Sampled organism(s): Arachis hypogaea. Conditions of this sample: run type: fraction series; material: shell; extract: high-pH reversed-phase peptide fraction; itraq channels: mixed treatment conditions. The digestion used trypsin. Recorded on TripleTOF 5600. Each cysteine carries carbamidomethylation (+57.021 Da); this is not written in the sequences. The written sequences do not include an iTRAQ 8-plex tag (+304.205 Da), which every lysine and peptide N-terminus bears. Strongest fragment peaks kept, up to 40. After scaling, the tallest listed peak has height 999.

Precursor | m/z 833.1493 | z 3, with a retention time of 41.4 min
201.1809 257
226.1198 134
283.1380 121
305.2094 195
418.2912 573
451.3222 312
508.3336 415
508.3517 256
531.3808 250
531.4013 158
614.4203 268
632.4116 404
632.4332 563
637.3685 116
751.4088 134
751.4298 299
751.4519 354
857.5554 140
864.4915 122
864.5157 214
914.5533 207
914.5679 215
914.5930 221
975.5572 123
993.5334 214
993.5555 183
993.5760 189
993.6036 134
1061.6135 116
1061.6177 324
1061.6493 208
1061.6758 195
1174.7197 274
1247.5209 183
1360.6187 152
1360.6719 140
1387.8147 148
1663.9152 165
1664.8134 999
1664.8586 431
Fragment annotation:
451.3222,y(1)
508.3336,y(2)
751.4298,y(4)
864.5157,y(5)
993.5555,y(6)
418.2912,b(1)
531.3808,b(2)
632.4332,b(3)
857.5554,b(5)
914.5679,b(6)
1061.6177,b(7)
1174.7197,b(8)
975.5572,y(6)-H2O
614.4203,b(3)-H2O
1387.8147,b(11)-H2O
226.1198,internal PQ
Leading candidate: ILTPQGFISGSVEINEGK
Confidence: 99%
Modifications: only the fixed ones; Chemical formula: C98[13C]14H185N27[15N]2O34; Precursor error: +8.5 ppm; Intensity explained: 44%; Bond coverage: 12 of 17; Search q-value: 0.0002; Neutral mass: 2496.426 Da; Order taken from the database: P4-Q5, S9-V12, N15-E16